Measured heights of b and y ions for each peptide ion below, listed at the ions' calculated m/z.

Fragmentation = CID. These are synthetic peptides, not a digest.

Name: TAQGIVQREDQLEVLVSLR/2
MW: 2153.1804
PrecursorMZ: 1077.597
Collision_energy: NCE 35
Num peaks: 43
301.151 1 b3
358.172 25 b4
375.235 47 y3
471.256 23 b5
474.303 36 y4
549.781 4 b10++
570.325 28 b6
587.388 82 y5
613.810 13 b11++
670.352 31 b12++
686.456 238 y6
698.383 19 b7
728.910 29 y12++
734.873 63 b13++
784.407 55 b14++
815.499 67 y7
840.949 7 b15++
842.473 27 y14++
854.484 57 b8
890.484 8 b16++
899.015 14 y15++
927.526 87 y16++
928.583 83 y8
983.527 137 b9
991.555 15 y17++
1027.074 75 y18++
1056.641 999 y9
1098.554 889 b10
1171.668 130 y10
1226.612 59 b11
1300.711 121 y11
1339.696 53 b12
1456.812 7 y12
1468.739 232 b13
1567.807 103 b14
1584.870 6 y13
1680.891 49 b15
1683.939 3 y14
1779.960 50 b16
1797.023 2 y15
1866.992 16 b17
1980.076 53 b18
1982.103 37 y17

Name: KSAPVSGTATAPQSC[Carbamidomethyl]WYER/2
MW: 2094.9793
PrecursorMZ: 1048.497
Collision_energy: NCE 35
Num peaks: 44
304.162 3 y2
400.219 8 b9++
467.225 24 y3
483.293 24 b5
486.261 3 b11++
570.325 31 b6
627.346 20 b7
642.333 8 b14++
649.285 38 y10++
653.304 62 y4
722.348 5 b15++
728.394 36 b8
735.328 6 y12++
763.838 19 y13++
799.431 68 b9
807.354 25 y14++
813.335 64 y5
856.888 6 y15++
900.367 149 y6
900.479 149 b10
905.415 137 y16++
940.933 91 y17++
961.441 3 b18++
971.516 243 b11
984.449 157 y18++
1028.425 24 y7
1068.568 7 b12
1125.478 999 y8
1196.515 307 y9
1196.627 307 b13
1283.659 18 b14
1297.563 331 y10
1368.600 190 y11
1443.690 15 b15
1469.648 90 y12
1526.669 130 y13
1613.701 157 y14
1629.769 14 b16
1712.770 19 y15
1792.832 22 b17
1809.823 99 y16
1880.860 12 y17
1921.875 36 b18
1967.892 17 y18

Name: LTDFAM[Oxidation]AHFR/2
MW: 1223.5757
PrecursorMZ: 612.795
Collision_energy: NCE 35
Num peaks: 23
175.119 35 y1
215.139 67 b2
322.187 435 y2
330.166 184 b3
339.163 34 y5++
374.682 36 y6++
448.216 685 y7++
452.205 5 b8++
459.246 421 y3
477.234 81 b4
505.729 999 y8++
530.283 501 y4
548.271 168 b5
556.253 671 y9++
677.319 543 y5
695.307 70 b6
748.356 673 y6
766.344 94 b7
895.424 349 y7
903.403 336 b8
1010.451 497 y8
1050.471 133 b9
1111.499 34 y9

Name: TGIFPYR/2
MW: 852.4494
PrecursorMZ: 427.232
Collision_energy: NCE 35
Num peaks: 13
159.076 44 b2
175.119 24 y1
272.160 338 b3
291.655 19 y4++
338.182 23 y2
348.197 292 y5++
419.229 310 b4
435.235 367 y3
516.282 14 b5
582.303 999 y4
679.345 12 b6
695.388 109 y5
752.409 18 y6

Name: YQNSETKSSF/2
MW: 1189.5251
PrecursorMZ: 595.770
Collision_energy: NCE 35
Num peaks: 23
253.118 106 y2
292.129 494 b2
340.150 73 y3
349.671 2 y6++
393.187 4 y7++
406.172 64 b3
426.198 13 b7++
450.209 16 y8++
468.245 141 y4
469.714 67 b8++
493.204 44 b4
513.230 170 b9++
514.238 88 y9++
569.293 437 y5
622.247 118 b5
698.336 118 y6
723.294 47 b6
785.368 205 y7
851.389 135 b7
899.411 999 y8
938.421 93 b8
1025.453 182 b9
1027.469 15 y9

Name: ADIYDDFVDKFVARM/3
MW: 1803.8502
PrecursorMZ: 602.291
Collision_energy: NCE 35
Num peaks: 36
187.071 16 b2
189.102 1 y3++
238.636 2 y4++
300.155 42 b3
306.159 3 y2
312.170 3 y5++
376.218 7 y6++
377.197 48 y3
433.731 11 y7++
463.219 16 b4
476.265 49 y4
483.265 10 y8++
556.800 25 y9++
578.246 13 b5
591.769 7 b10++
614.313 45 y10++
623.333 19 y5
665.304 33 b11++
671.827 241 y11++
693.273 6 b6
714.838 27 b12++
750.356 2 b13++
751.428 6 y6
753.358 999 y12++
809.900 290 y13++
828.407 16 b14++
840.341 4 b7
866.455 2 y7
867.414 60 y14++
939.409 7 b8
965.524 1 y8
1054.436 5 b9
1112.592 1 y9
1182.531 8 b10
1329.600 4 b11
1342.646 1 y11

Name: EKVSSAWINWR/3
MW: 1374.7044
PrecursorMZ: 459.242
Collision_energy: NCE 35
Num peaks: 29
175.119 15 y1
179.110 1 b3++
181.103 2 y2++
238.124 69 y3++
258.145 20 b2
266.142 1 b5++
294.666 370 y4++
301.661 32 b6++
357.213 6 b3
361.198 112 y2
387.706 574 y5++
394.701 111 b7++
423.224 23 y6++
444.245 75 b4
451.243 298 b8++
466.741 5 y7++
475.241 999 y3
508.264 43 b9++
510.257 9 y8++
531.277 30 b5
559.791 29 y9++
588.325 593 y4
601.304 15 b10++
602.314 127 b6
623.838 19 y10++
774.405 88 y5
788.394 140 b7
845.442 2 y6
901.478 13 b8

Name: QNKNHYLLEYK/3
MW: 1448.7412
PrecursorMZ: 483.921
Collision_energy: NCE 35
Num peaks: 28
147.113 21 y1
220.113 1 y3++
243.109 11 b2
243.127 11 b4++
276.655 2 y4++
310.176 999 y2
371.204 26 b3
393.188 70 b6++
414.729 46 y6++
439.219 21 y3
449.730 58 b7++
483.258 11 y7++
506.272 14 b8++
540.280 39 y8++
552.303 152 y4
570.793 581 b9++
604.327 52 y9++
622.306 18 b5
652.325 85 b10++
661.349 27 y10++
665.387 241 y5
785.369 2 b6
828.450 89 y6
898.453 9 b7
965.509 1 y7
1011.537 1 b8
1079.552 2 y8
1140.580 1 b9

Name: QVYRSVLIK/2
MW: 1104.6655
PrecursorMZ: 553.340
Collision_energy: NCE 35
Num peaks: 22
228.134 27 b2
260.197 250 y2
274.153 6 b4++
280.194 4 y5++
358.245 108 y6++
367.203 88 b6++
373.281 146 y3
391.198 9 b3
423.745 172 b7++
439.777 68 y7++
472.349 40 y4
480.287 98 b8++
489.311 157 y8++
547.299 37 b4
559.381 22 y5
634.331 31 b5
715.482 72 y6
733.399 302 b6
846.483 999 b7
878.546 206 y7
959.567 944 b8
977.614 54 y8

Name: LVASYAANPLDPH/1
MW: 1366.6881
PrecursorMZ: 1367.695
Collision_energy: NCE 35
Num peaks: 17
481.241 5 y4
534.292 12 b5
578.293 251 y5
605.329 41 b6
676.366 78 b7
692.336 59 y6
763.373 41 y7
790.409 324 b8
834.410 39 y8
887.462 29 b9
997.474 21 y9
1000.546 68 b10
1084.506 40 y10
1115.573 999 b11
1155.543 54 y11
1212.626 14 b12
1254.611 2 y12

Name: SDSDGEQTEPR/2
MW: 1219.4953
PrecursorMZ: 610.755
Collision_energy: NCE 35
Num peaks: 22
175.119 32 y1
203.066 96 b2
272.172 999 y2
290.098 63 b3
380.185 19 y6++
401.214 335 y3
405.125 117 b4
462.147 52 b5
466.209 10 y8++
502.262 446 y4
509.725 484 y9++
567.239 116 y10++
591.189 320 b6
630.321 413 y5
719.248 180 b7
759.363 97 y6
816.385 352 y7
820.296 228 b8
931.412 490 y8
949.338 622 b9
1018.444 148 y9
1046.391 40 b10